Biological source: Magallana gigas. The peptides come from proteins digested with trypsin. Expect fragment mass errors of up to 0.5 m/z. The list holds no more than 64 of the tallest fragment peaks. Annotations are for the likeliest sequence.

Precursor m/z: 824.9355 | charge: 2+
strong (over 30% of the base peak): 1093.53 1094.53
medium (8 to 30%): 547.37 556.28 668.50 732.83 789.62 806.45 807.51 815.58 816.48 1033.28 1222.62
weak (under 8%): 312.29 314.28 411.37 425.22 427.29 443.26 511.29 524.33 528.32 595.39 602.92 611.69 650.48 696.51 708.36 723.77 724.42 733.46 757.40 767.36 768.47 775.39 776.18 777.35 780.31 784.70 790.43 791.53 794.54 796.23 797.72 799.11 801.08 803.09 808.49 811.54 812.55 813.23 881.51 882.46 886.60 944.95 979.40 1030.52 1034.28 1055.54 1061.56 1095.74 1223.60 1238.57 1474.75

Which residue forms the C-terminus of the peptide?
Arginine [R].

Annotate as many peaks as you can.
{"312.29": "y2+", "411.37": "y3+", "524.33": "y4+", "595.39": "y5+", "696.51": "y6+", "767.36": "y7+", "881.51": "y8+", "1093.53": "y10+", "547.37": "y10++", "1222.62": "y11+", "668.50": "y12++", "732.83": "y13++", "789.62": "y14++", "314.28": "b3+", "427.29": "b4+", "556.28": "b5+", "882.46": "b8+", "1238.57": "b12+", "1474.75": "b14+", "979.40": "y9-NH3+", "528.32": "a5+", "1094.53": "y10+ 13C", "1223.60": "y11+ 13C"}

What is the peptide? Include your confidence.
{"AIELEPDNATALVHR": 0.99}

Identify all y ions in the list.
y2, y3, y4, y5, y6, y7, y8, y10, y11, y12, y13 and y14.

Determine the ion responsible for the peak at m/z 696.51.
The ion y6+ accounts for m/z 696.51: the last 6 residues (TALVHR), charge 1+.

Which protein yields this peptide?
Mitochondrial import receptor subunit TOM70 (CGI_10009693, K1R9P5), residues 474 to 488; number of other genes with the same peptide: 2.

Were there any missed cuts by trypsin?
Zero missed sites.